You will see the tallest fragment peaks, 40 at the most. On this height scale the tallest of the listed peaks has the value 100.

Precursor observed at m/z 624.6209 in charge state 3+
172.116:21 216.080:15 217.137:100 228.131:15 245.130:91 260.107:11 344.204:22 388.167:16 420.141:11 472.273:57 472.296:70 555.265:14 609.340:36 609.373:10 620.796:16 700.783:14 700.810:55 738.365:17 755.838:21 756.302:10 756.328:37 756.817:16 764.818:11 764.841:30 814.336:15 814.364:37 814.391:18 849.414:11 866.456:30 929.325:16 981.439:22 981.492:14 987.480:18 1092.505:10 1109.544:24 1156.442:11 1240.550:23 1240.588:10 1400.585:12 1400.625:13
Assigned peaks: [(472.296, "y4"), (609.340, "y5"), (866.456, "y7"), (981.492, "y8"), (1109.544, "y9"), (555.265, "y9++"), (1240.588, "y10"), (620.796, "y10++"), (1400.625, "y11"), (700.810, "y11++"), (764.841, "y12++"), (814.364, "y13++"), (245.130, "b2"), (344.204, "b3"), (1400.585, "b11"), (700.783, "b11++"), (228.131, "y4-NH3++"), (849.414, "y7-NH3"), (1092.505, "y9-NH3"), (755.838, "y12-H2O++"), (756.328, "y12-NH3++"), (217.137, "a2"), (260.107, "int MQ"), (388.167, "int VQC(+57.02)"), (420.141, "int QC(+57.02)M")]
Proposed peptide: MLVQC(+57.02)MQDQEHPSIR
Confidence in the match: firm, 99%
Other possibilities: none
Monoisotopic mass: 1870.8488 Da
Share of listed intensity explained: 72%
Bonds covered: 9 of 14
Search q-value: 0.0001
Protein match: Importin-5 (IPO5, O00410)
Location: 176-190
Taxon: Homo sapiens
Residues the ladder does not order: M1-L2, Q9-E10, P12-R15

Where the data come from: Taxon: Homo sapiens. The protease used was trypsin. Mass spectrometer: TripleTOF 5600.